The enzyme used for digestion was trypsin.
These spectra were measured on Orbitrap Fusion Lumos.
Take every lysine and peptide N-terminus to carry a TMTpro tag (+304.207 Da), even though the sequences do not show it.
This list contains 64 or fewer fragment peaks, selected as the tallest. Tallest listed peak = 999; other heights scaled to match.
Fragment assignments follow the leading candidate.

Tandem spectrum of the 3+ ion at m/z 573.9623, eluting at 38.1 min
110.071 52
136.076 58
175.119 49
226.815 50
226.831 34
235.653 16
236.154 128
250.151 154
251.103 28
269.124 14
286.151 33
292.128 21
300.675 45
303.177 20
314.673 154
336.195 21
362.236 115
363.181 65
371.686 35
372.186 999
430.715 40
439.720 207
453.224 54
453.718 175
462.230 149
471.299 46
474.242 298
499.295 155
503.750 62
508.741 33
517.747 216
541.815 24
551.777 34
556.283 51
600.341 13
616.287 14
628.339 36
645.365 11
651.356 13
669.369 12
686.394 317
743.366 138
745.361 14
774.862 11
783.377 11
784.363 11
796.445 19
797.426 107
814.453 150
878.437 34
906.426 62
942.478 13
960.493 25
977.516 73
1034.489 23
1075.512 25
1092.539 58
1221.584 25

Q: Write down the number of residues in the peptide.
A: 12 residues long.

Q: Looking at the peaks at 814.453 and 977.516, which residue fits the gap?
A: That is a gap of 163.063, so it matches tyrosine (Y) (residue mass 163.063).

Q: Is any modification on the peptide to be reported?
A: Nope.

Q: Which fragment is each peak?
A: 175.119 = y1 +R, 303.177 = y2 +Q, 474.242 = y4 +GN, 686.394 = y6 +IV, 814.453 = y7 +Q, 977.516 = y8 +Y, 1092.539 = y9 +D, 1221.584 = y10 +E, 362.236 = b1 +G, 499.295 = b2 +H, 250.151 = b2(2+), 628.339 = b3 +E, 314.673 = b3(2+), 743.366 = b4 +D, 372.186 = b4(2+), 906.426 = b5 +Y, 453.718 = b5(2+), 1034.489 = b6 +Q, 517.747 = b6(2+), 286.151 = y2-NH3, 556.283 = y5-NH3, 669.369 = y6-NH3, 797.426 = y7-NH3, 960.493 = y8-NH3, 1075.512 = y9-NH3, 363.181 = b4-H2O(2+), 508.741 = b6-H2O(2+), 471.299 = a2, 600.341 = a3, 878.437 = a5, 292.128 = internal-YQ, 110.071 = immonium H, 136.076 = immonium Y

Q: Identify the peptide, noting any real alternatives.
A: GHEDYQIVGNQR
Assignment confidence: 99%
Not ruled out: none

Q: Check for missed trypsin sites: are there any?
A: Missed cleavages: none.

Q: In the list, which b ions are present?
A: b1, b2, b3, b4, b5 and b6.

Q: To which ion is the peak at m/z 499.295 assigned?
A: You are looking at b2 at m/z 499.295, which corresponds to the first 2 residues (GH), charge 1+.

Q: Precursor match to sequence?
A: The theoretical value, m/z 573.9626, yields a relative error of -0.6 ppm.